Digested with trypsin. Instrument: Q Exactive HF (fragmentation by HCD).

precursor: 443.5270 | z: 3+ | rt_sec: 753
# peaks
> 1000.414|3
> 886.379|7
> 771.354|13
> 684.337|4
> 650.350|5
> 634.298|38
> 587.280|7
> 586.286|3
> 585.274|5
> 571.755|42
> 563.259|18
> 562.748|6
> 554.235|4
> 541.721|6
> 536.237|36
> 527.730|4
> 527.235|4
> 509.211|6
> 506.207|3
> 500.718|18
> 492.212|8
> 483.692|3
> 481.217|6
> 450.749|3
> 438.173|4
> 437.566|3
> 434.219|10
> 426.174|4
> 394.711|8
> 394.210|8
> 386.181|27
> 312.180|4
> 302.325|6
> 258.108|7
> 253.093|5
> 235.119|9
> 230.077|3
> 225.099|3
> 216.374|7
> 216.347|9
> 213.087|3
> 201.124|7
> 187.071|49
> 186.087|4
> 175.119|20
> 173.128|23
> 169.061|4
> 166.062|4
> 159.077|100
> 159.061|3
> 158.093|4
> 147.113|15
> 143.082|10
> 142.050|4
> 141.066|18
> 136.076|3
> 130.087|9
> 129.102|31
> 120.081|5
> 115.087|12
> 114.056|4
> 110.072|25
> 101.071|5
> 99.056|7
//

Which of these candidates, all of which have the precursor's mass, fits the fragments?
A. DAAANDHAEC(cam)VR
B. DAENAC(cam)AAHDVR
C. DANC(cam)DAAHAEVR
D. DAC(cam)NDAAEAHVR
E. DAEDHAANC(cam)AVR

A
Matched b and y ions stand at 13 for A, 3 for B, 3 for C, 3 for D and 3 for E.

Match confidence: confident, 99%
Peak labels:
110.072 → H immonium
115.087 → AA-CO internal
143.082 → AA internal
158.093 → y1-NH3
159.077 → a2
169.061 → b2-H2O
175.119 → y1
186.087 → AN internal
187.071 → b2
225.099 → DH-CO internal
230.077 → ND internal
253.093 → DH internal
258.108 → b3
386.181 → y6^2
434.219 → y3
438.173 → ANDH internal
500.718 → y8^2
527.235 → y9-H2O^2
527.730 → y9-NH3^2
536.237 → y9^2
562.748 → y10-H2O^2
563.259 → y4
571.755 → y10^2
634.298 → y5
771.354 → y6
886.379 → y7
1000.414 → y8